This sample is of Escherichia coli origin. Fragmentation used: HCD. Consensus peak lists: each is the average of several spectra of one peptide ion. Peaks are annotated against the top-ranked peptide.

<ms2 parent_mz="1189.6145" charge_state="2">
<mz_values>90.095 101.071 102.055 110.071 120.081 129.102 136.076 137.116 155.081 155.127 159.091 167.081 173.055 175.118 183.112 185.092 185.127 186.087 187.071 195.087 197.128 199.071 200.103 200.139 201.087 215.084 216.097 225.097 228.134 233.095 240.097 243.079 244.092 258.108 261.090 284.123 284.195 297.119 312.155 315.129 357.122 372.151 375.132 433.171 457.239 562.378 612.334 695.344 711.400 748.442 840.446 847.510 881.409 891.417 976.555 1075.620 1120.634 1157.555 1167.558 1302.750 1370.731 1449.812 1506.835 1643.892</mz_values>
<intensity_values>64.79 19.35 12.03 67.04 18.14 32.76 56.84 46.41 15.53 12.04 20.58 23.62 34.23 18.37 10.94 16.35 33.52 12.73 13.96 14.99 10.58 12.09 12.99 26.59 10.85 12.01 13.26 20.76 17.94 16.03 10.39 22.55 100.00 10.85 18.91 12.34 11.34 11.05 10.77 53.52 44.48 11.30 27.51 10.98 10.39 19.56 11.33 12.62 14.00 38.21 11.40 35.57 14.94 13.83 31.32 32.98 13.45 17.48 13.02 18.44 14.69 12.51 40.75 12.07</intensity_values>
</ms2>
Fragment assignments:
155.127 y1
562.378 y4
748.442 y6
847.510 y7
976.555 y8
1075.620 y9
1302.750 y11
1449.812 y12
1506.835 y13
1643.892 y14
173.055 b2
244.092 b3
315.129 b4
137.116 y1-H2O
297.119 b4-H2O
216.097 a3
185.127 internal AL
187.071 internal GE
195.087 internal HG
200.103 internal GAA
200.139 internal NI-CO
225.097 internal SH
228.134 internal NI
240.097 internal EQ-H2O
258.108 internal EQ
101.071 imm. Q
102.055 imm. E
110.071 imm. H
120.081 imm. F
136.076 imm. Y
Candidate sequences:
1. DGAALGYSHGFNIVEVGEQIR[+10.0083]K[+8.0142] [0.99]
PTMs: a heavy SILAC label on R21 and a heavy SILAC label on K22; Elemental formula: C92[13C]12H162N24[15N]6O33; Share of listed intensity explained: 59%; Protein match: Ketol-acid reductoisomerase (NADP(+)) (ilvC, P05793); Taxon: Escherichia coli